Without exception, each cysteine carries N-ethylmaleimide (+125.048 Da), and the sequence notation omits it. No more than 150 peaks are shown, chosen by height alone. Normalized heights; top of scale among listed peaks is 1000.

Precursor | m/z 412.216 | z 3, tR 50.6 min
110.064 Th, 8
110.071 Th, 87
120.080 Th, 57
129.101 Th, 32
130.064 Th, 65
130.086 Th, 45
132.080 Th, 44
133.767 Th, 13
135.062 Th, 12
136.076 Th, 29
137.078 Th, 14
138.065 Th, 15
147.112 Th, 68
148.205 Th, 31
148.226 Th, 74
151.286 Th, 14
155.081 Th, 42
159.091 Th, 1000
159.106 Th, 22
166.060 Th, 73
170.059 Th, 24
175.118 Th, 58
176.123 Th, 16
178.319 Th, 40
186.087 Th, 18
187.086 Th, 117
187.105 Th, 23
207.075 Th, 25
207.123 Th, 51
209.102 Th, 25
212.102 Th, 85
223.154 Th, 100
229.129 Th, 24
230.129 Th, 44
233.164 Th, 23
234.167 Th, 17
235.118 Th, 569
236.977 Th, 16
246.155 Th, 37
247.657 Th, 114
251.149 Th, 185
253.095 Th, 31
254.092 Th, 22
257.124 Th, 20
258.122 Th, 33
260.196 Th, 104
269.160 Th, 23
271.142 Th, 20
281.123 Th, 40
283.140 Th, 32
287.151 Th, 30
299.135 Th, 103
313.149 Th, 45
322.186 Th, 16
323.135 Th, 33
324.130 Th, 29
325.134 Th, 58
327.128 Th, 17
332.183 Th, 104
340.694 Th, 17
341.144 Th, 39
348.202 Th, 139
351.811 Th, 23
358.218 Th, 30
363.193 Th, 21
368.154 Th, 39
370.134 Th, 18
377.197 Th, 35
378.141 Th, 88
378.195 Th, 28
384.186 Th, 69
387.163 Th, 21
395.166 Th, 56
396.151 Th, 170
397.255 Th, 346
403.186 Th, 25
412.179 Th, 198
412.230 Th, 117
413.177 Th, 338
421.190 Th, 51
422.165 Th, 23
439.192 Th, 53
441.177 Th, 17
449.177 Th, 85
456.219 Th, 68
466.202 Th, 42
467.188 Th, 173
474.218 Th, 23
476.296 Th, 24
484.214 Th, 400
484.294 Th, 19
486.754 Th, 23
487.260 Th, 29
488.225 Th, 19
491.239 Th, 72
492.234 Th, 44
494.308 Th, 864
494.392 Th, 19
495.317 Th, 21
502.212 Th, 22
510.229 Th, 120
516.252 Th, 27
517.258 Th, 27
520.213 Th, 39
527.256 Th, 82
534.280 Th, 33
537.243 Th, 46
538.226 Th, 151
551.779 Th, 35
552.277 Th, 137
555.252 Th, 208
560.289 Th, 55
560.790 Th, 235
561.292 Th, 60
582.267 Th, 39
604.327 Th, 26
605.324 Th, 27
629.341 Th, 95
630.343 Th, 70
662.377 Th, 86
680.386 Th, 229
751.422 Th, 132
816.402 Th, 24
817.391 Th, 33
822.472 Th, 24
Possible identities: {"PGGSNAAWPHIK": "99%"}
Molecular formula: C56H83N17O15 | Calculated monoisotopic mass: 1233.6255 Da | Intensity explained: 61% | Bond coverage: 9 of 11 | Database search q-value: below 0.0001 | Peptide ends: one end was not made by the enzyme
Peaks accounted for:
110.071 → Imm-H
129.101 → y1-H2O
130.086 → y1-NH3
147.112 → y1
155.081 → b2
159.091 → Imm-W
186.087 → int. NA
207.123 → int. PH-CO
212.102 → b3
223.154 → int. HI-CO
230.129 → int. AW-CO
235.118 → int. PH
247.657 → y4^2+
251.149 → int. HI
257.124 → int. NAA
258.122 → int. AW
260.196 → y2
271.142 → a4
281.123 → b4-H2O
299.135 → b4
332.183 → y5-NH3^2+
340.694 → y5^2+
348.202 → int. PHI
395.166 → b5-H2O
396.151 → b5-NH3
397.255 → y3
456.219 → a6
466.202 → b6-H2O
467.188 → b6-NH3
476.296 → y4-H2O
484.214 → b6
488.225 → b10^2+
492.234 → int. AWPH
494.308 → y4
527.256 → a7
534.280 → int. WPHI
537.243 → b7-H2O
538.226 → b7-NH3
555.252 → b7
560.289 → y11-H2O^2+
680.386 → y5
751.422 → y6

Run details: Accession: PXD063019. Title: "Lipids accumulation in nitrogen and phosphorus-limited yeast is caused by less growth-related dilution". The study's record names Yarrowia lipolytica and Rhodotorula toruloides. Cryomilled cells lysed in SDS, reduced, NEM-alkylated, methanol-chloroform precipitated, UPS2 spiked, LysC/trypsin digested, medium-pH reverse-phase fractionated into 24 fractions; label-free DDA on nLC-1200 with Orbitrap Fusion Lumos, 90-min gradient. Conditions of this sample: strain: IFO0880; material: cells; method: label-free data-dependent acquisition, Orbitrap Fusion Lumos. Enzyme: trypsin. Ions fragmented via HCD.